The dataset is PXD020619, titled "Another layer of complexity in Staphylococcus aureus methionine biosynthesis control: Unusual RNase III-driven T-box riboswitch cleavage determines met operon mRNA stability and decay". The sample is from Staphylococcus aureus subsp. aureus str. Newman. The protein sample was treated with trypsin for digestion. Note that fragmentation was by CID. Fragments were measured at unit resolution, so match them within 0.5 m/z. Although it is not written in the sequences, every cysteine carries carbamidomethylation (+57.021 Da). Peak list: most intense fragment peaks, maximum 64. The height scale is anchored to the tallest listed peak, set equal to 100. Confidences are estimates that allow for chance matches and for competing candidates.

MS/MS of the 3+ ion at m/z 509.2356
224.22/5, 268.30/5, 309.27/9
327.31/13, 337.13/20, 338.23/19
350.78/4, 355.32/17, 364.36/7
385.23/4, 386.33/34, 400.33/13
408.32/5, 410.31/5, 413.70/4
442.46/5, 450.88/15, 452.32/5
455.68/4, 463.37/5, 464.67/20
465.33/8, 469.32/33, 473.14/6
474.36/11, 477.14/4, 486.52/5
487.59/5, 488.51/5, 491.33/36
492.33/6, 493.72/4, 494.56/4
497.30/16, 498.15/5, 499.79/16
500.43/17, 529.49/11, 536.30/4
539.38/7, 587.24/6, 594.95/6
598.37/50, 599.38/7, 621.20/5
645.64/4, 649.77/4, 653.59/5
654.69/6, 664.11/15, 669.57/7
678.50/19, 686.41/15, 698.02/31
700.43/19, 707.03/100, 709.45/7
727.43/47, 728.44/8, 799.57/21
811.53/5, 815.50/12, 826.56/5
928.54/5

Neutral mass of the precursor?
1524.685 Da, found by subtracting 1.00728 from the m/z and multiplying the difference by 3.

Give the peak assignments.
| m/z | ion |
|---|---|
| 338.23 | y2 +YR |
| 469.32 | y3 +M |
| 598.37 | y4 +E |
| 727.43 | y5 +E |
| 826.56 | y6 +V |
| 678.50 | y10++ |
| 707.03 | y11++ +G |
| 442.46 | b4 |
| 700.43 | b6 +EE |
| 350.78 | b6++ |
| 799.57 | b7 +V |
| 400.33 | b7++ |
| 928.54 | b8 +E |
| 464.67 | b8++ |
| 529.49 | b9++ +E |
| 594.95 | b10++ +M |
| 452.32 | y3-NH3 |
| 709.45 | y5-H2O |
| 698.02 | y11-H2O++ |
| 268.30 | b3-H2O |
| 599.38 | y4 M+1 |
| 728.44 | y5 M+1 |

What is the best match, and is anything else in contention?
IGDREEVEEMYR 0.99

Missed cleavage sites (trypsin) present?
1, namely after R4.